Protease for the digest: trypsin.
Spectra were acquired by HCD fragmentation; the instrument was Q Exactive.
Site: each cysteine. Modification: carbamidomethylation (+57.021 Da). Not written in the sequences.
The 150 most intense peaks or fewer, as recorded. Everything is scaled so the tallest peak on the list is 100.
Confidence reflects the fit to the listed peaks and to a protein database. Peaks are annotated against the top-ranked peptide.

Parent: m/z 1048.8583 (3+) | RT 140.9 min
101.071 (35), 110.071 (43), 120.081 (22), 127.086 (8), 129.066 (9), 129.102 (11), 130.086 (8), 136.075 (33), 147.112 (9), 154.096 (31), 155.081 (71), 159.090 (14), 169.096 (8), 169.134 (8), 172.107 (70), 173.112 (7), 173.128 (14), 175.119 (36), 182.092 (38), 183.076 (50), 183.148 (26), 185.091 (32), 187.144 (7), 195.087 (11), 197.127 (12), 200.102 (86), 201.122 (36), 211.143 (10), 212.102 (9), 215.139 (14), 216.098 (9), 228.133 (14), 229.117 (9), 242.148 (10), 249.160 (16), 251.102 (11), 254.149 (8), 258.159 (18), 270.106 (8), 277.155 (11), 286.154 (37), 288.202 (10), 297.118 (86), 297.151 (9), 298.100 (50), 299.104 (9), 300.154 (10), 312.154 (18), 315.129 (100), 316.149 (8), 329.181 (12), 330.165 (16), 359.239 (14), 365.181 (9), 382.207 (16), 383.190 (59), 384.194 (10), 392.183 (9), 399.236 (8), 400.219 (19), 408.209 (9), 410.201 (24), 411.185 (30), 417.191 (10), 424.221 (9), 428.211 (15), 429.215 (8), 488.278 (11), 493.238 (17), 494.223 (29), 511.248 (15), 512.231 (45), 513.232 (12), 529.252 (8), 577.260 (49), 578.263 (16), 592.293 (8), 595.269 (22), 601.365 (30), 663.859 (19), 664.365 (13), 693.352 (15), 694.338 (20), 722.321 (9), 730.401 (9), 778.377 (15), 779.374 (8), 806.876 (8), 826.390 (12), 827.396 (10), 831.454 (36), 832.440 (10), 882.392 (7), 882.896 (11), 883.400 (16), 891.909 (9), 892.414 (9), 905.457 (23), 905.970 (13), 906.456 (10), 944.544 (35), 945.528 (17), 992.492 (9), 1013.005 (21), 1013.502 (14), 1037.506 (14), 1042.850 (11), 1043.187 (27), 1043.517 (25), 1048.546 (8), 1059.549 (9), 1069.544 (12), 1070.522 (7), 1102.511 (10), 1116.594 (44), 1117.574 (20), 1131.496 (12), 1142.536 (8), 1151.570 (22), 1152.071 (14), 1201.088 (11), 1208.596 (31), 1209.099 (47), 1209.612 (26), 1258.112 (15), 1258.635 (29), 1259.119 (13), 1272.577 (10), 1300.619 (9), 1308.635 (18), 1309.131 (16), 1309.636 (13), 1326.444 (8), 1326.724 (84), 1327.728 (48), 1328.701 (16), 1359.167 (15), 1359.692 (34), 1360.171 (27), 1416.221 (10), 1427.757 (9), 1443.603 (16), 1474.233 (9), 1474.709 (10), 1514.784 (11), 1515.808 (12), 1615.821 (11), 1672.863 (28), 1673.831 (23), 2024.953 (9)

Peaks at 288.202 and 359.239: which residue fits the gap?
Gap 71.037: alanine (A), residue mass 71.037.

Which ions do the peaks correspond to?
175.119 = y1 +R, 288.202 = y2 +I, 359.239 = y3 +A, 488.278 = y4 +E, 601.365 = y5 +L, 730.401 = y6 +E, 831.454 = y7 +T, 944.544 = y8 +I, 1059.549 = y9 +D, 1116.594 = y10 +G, 1326.724 = y12 +PI, 663.859 = y12^2+, 1427.757 = y13 +T, 1514.784 = y14 +S, 1615.821 = y15 +T, 1672.863 = y16 +G, 905.457 = y17^2+ +H, 1013.005 = y19^2+ +NT, 1069.544 = y20^2+ +I, 1208.596 = y22^2+ +DY, 1258.112 = y23^2+ +V, 1308.635 = y24^2+ +T, 1359.167 = y25^2+ +T, 200.102 = b2 +QA, 315.129 = b3 +D, 428.211 = b4 +L, 529.252 = b5 +T, 1272.577 = b24^2+, 182.092 = b2-18, 183.076 = b2-17, 297.118 = b3-18, 298.100 = b3-17, 410.201 = b4-18, 411.185 = b4-17, 511.248 = b5-18, 512.231 = b5-17, 826.390 = b8-18, 806.876 = b15-18^2+, 101.071 = a1, 172.107 = a2, 400.219 = a4, 1042.850 = precursor-18^3+, 1043.187 = precursor-17^3+, 173.128 = int. TV-28, 183.148 = int. PI-28, 187.144 = int. LT-28, 195.087 = int. HG, 197.127 = int. LT-18, 201.122 = int. TV, 211.143 = int. PI, 215.139 = int. LT, 216.098 = int. NT, 228.133 = int. IN, 229.117 = int. DL, 249.160 = int. YI-28, 277.155 = int. YI, 300.154 = int. ADL, 312.154 = int. DLT-18, 316.149 = int. TVD, 329.181 = int. INT, 330.165 = int. DLT, 383.190 = int. PIGD, 110.071 = immonium H, 136.075 = immonium Y, 173.112 = a2 isotope, 299.104 = b3-17 isotope, 384.194 = int. PIGD isotope, 429.215 = b4 isotope, 513.232 = b5-17 isotope, 664.365 = y12^2+ isotope, 827.396 = b8-18 isotope, 1013.502 = y19^2+ isotope, 1043.517 = precursor-17^3+ isotope, 1209.099 = y22^2+ isotope, 1309.131 = y24^2+ isotope, 1309.636 = y24^2+ 2nd isotope, 1327.728 = y12 isotope

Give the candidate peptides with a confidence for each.
QADLTTVDYINTHGTSTPIGDITELEAIR
Probability: 0.99

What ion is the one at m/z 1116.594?
m/z 1116.594, ion y10, the last 10 residues (GDITELEAIR), charge 1+.

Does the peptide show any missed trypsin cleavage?
No site was missed.

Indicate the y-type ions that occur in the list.
y1, y2, y3, y4, y5, y6, y7, y8, y9, y10, y12, y13, y14, y15, y16, y17, y19, y20, y22, y23, y24 and y25.